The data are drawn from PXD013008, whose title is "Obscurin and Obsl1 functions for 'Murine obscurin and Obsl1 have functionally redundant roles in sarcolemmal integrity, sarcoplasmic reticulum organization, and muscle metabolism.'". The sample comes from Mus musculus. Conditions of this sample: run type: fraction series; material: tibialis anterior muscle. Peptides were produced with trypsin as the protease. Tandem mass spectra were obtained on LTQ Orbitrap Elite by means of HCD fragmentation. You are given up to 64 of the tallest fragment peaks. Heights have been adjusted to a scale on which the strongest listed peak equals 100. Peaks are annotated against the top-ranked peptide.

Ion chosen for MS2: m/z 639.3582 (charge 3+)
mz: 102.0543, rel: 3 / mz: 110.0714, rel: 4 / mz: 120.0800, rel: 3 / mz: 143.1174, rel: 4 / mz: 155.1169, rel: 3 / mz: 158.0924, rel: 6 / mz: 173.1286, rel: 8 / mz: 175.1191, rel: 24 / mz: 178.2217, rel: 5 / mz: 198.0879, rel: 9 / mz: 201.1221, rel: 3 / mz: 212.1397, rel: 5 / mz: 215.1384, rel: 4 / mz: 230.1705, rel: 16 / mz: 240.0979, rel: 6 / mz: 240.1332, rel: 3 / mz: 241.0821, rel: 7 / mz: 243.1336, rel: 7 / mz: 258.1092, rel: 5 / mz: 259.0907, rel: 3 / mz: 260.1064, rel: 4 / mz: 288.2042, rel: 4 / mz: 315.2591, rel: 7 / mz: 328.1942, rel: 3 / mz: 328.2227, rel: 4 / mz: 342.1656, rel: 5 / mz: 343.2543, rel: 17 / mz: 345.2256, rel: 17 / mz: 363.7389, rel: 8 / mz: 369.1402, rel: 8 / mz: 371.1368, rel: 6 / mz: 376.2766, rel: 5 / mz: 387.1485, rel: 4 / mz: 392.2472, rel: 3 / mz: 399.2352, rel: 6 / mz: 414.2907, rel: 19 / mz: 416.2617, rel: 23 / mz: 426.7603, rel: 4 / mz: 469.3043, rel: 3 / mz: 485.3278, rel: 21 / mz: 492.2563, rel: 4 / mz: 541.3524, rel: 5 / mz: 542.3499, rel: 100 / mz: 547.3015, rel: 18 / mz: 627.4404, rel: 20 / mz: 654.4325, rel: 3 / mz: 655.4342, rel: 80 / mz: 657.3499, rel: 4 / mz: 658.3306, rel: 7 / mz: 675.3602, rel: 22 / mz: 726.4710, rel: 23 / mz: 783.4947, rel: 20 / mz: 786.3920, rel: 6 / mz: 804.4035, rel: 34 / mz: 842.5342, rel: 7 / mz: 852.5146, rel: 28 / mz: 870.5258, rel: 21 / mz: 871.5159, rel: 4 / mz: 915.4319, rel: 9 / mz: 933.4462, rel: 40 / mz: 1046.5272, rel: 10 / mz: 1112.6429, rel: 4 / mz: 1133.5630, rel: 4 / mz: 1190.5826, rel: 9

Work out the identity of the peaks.
b4 = 542.3499, b5 = 655.4342, y8 = 933.4462, y7 = 804.4035, b8-H2O = 852.5146, y1 = 175.1191, b6 = 726.4710, y4 = 416.2617, y6 = 675.3602, b3 = 485.3278, b8 = 870.5258, b7 = 783.4947, a5 = 627.4404, b2 = 414.2907, y5 = 547.3015, y3 = 345.2256, b1 = 343.2543, intact tag = 230.1705, y9 = 1046.5272, y11 = 1190.5826, y8-H2O = 915.4319, int(EEQ-H2O) = 369.1402, int(SL-CO) = 173.1286, a8 = 842.5342, y6-NH3 = 658.3306, int(LE) = 243.1336, int(EE-H2O) = 241.0821, a1 = 315.2591, y4-NH3 = 399.2352, int(EQ-H2O) = 240.0979, y7-H2O = 786.3920, y1-NH3 = 158.0924, int(EQ) = 258.1092, int(QM) = 260.1064, int(EEQ) = 387.1485, y10 = 1133.5630, y2 = 288.2042, b10 = 1112.6429, int(LE-CO) = 215.1384, imm(E) = 102.0543, y3-NH3 = 328.1942, int(EE) = 259.0907, int(SL) = 201.1221

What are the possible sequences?
(tmt)-LAAGLAGSLEEQMAGLR
Chance of being right: 90%
Other contenders: none close

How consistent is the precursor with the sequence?
A theoretical m/z of 639.3539 puts the error at +6.7 ppm.

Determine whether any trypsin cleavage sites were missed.
Count: 0.

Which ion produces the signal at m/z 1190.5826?
Identity of m/z 1190.5826: y11 - the last 11 residues (GSLEEQMAGLR), charge 1+.

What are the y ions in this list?
y1, y2, y3, y4, y5, y6, y7, y8, y9, y10 and y11.